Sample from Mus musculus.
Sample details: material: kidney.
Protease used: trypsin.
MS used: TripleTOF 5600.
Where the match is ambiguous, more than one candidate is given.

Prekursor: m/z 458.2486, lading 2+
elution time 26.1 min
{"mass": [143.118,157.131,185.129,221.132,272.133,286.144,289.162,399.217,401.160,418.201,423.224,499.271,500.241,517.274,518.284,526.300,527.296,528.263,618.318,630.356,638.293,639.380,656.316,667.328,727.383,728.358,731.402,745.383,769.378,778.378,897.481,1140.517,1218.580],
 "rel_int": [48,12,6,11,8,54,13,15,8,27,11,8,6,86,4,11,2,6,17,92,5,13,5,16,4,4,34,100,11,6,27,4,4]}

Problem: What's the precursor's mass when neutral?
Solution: Take the m/z, subtract 1.00728, multiply what remains by 2, and you get 914.483 Da.

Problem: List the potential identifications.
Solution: GLDLPC[+57.0215]LK [very strong]

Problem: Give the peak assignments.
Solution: [(517.274, "y4"), (630.356, "y5"), (745.383, "y6"), (286.144, "b3"), (399.217, "b4"), (656.316, "b6"), (769.378, "b7"), (500.241, "y4-NH3"), (727.383, "y6-H2O"), (728.358, "y6-NH3"), (638.293, "b6-H2O"), (143.118, "a2")]

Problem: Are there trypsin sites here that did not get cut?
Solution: Missed sites: 0.

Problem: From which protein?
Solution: Interferon-induced helicase C domain-containing protein 1 (Ifih1, Q8R5F7), residues 976 to 983.